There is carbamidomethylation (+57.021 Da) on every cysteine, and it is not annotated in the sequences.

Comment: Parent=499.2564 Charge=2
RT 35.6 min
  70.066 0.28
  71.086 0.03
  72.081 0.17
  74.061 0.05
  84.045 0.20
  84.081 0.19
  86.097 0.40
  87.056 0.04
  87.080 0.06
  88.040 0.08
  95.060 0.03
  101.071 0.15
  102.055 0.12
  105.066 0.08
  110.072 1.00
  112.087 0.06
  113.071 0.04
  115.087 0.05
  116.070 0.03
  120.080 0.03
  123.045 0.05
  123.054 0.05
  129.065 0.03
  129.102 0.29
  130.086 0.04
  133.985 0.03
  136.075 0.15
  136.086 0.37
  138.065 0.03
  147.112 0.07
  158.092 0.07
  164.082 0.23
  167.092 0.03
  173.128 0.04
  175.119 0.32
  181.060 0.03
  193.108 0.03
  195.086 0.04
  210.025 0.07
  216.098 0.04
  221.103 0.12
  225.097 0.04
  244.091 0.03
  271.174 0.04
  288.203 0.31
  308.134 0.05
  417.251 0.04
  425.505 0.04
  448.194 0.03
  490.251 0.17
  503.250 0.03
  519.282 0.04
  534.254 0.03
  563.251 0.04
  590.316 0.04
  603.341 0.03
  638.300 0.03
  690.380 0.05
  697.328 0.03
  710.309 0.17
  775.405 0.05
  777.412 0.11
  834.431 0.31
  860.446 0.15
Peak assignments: 110.072 Imm-H, 86.097 Imm-L/I, 136.086 a1, 175.119 y1, 834.431 y8, 288.203 y2, 164.082 b1, 84.045 Imm-E-H2O, 72.081 Imm-V, 710.309 b7, 490.251 prec-H2O^2, 102.055 Imm-E, 221.103 b2, 777.412 y7, 158.092 y1-NH3, 112.087 Imm-R-NH3, 308.134 b3, 690.380 y6, 417.251 y3, 563.251 b6-H2O, 271.174 y2-NH3, 603.341 y5, 193.108 a2
Hits: {"[+26.0157]-HGSSSVELR": 0.85, "other": 0.15}
Modified residues: an acetaldehyde adduct on the N-terminus | Explained intensity: 62% | Protein match: Filaggrin-2 (FLG2, Q5D862) | Protein positions: 197-205

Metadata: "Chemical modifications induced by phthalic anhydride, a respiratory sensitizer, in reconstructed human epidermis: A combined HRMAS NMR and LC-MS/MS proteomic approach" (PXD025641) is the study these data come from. Sample origin: Homo sapiens. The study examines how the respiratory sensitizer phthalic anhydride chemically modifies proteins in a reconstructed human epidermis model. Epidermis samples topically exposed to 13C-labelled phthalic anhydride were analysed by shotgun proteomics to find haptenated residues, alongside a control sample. Experimental condition: material: reconstructed human epidermis. The digestion used trypsin. Measurements were performed with Q Exactive HF as the instrument.